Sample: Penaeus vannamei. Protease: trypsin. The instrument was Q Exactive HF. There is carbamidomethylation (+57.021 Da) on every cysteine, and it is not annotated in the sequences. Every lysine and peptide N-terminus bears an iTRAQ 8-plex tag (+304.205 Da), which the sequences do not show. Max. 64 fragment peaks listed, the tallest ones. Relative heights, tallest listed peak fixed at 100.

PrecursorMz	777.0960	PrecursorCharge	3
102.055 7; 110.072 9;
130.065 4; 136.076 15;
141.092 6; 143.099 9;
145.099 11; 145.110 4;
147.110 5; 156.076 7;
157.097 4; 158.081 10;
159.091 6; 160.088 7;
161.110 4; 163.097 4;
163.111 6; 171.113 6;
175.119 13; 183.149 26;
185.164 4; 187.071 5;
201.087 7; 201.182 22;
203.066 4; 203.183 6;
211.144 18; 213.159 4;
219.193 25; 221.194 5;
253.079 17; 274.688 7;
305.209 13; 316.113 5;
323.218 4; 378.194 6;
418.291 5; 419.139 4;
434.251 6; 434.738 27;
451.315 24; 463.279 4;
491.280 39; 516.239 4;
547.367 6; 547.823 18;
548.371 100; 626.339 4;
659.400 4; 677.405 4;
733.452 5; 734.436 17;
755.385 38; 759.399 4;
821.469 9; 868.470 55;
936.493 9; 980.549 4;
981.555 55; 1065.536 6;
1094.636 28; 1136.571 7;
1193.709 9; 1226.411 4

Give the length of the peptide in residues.
16 amino acid residues.

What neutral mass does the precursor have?
(m/z − 1.00728) × 3 = 2328.266 Da.

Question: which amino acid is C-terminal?
Lysine (K)

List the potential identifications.
GTYEILLVAEDSGEPK - 0.99

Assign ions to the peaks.
451.315 is y1+; 548.371 is y2+; 274.688 is y2++; 677.405 is y3+; 734.436 is y4+; 821.469 is y5+; 936.493 is y6+; 1065.536 is y7+; 1136.571 is y8+; 463.279 is b2+; 626.339 is b3+; 755.385 is b4+; 868.470 is b5+; 981.555 is b6+; 1094.636 is b7+; 1193.709 is b8+; 659.400 is y3-H2O+; 171.113 is internal-VA; 185.164 is internal-LV-CO; 187.071 is internal-GE; 201.087 is internal-AE; 203.066 is internal-DS; 213.159 is internal-LV; 316.113 is internal-AED; 102.055 is imm(E); 136.076 is imm(Y)

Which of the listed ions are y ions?
y1, y2, y3, y4, y5, y6, y7 and y8.

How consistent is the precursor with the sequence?
The mass error is -0.5 ppm, as the calculated m/z is 777.0964.

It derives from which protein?
Putative cadherin-23-like (C7M84_004532, A0A3R7QF57), residues 74 to 89.

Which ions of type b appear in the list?
b2, b3, b4, b5, b6, b7 and b8.